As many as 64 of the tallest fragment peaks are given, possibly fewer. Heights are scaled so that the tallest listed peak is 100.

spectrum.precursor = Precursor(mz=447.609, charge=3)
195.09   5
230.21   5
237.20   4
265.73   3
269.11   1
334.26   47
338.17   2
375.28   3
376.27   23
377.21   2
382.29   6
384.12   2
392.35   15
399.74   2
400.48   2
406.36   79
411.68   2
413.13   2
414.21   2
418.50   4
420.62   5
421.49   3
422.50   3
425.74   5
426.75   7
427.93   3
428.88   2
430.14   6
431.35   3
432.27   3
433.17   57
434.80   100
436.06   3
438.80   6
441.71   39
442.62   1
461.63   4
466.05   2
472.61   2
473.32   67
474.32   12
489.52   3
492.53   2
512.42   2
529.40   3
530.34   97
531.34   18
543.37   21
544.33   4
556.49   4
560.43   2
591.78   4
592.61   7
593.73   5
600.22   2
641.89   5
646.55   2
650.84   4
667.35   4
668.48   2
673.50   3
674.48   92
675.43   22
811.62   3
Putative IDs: {"[TMT6plex]-TVLMHGPK[TMT6plex]": "99%"}
Modifications: a TMT 6/10/11-plex tag on the N-terminus and a TMT 6/10/11-plex tag on K8
Molecular formula: C55[13C]8H107N13[15N]2O14S
Theoretical neutral mass: 1339.8052 Da
Share of listed intensity explained: 73%
Cleavages seen: 5 of 7
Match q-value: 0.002
Specificity: one end was not made by the enzyme
Ion assignments:
y1	376.27
y2	473.32
y3	530.34
y4	667.35
y4 2+	334.26
b3	543.37
b4	674.48
b5 2+	406.36
b6 2+	434.80
p-H2O 3+	441.71
y1 isotope	377.21
y2 isotope	474.32
y3 isotope	531.34
b3 isotope	544.33
y4 isotope	668.48
b4 isotope	675.43

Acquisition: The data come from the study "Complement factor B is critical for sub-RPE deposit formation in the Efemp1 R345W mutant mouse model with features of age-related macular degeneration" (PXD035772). The sample material stems from Mus musculus. Enzymatic digestion was performed using trypsin. Instrument = Orbitrap Fusion Lumos; fragmentation = CID. Expect fragment mass errors of up to 0.5 m/z.